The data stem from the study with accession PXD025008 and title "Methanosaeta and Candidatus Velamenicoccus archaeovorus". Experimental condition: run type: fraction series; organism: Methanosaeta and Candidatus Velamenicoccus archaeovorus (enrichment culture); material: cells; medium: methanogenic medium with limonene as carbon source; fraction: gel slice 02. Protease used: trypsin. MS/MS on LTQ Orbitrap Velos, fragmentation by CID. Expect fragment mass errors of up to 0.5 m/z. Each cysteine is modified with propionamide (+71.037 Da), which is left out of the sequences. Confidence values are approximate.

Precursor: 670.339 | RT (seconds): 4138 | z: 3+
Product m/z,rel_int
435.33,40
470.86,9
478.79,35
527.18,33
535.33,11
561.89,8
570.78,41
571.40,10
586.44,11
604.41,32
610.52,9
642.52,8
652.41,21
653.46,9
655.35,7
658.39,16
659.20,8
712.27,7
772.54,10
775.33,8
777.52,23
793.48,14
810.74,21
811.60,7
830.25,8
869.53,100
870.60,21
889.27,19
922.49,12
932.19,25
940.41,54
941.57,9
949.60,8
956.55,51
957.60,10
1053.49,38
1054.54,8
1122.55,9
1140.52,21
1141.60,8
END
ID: MTGVADFAFISPVSPQDVK
Reliability: very strong
Alternative assignments: nothing close
Theoretical neutral mass: 2007.9976 Da; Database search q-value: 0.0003
Assigned peaks: 869.53 y8, 940.41 b9, 956.55 y9, 570.78 b11^2, 435.33 y8^2, 1053.49 b10, 478.79 y9^2, 527.18 b10^2, 932.19 b18^2, 870.60 y8 M+1, 1140.52 b11, 889.27 y17^2, 793.48 b8, 922.49 b9-H2O, 586.44 y5, 535.33 y10^2, 772.54 y7, 957.60 y9 M+1, 1122.55 b11-H2O, 470.86 b9^2, 941.57 b9 M+1, 610.52 b12-H2O^2, 775.33 b8-H2O or y14^2, 1054.54 b10 M+1, 1141.60 b11 M+1, 561.89 b11-H2O^2, 712.27 b14^2, 655.35 y6-H2O